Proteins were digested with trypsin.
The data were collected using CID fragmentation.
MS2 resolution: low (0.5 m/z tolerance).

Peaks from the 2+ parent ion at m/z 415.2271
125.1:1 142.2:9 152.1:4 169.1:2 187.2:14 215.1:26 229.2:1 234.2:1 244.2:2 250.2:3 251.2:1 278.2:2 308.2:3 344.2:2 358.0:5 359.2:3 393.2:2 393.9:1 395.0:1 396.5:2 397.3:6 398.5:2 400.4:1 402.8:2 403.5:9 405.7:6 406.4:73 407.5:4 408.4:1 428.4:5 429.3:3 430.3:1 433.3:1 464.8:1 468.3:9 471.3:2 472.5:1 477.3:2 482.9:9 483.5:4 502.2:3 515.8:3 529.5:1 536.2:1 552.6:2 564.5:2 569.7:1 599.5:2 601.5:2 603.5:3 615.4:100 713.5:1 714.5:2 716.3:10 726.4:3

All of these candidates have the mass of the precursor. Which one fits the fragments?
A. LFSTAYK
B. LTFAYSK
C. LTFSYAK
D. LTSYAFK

Candidate B.

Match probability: 0.95
Annotated peaks:
- 187.2: a2
- 215.1: b2
- 308.2: y5 2+
- 344.2: b3-H2O
- 397.3: y3
- 398.5: y3 M+1
- 406.4: precursor-H2O 2+
- 468.3: y4
- 615.4: y5
- 716.3: y6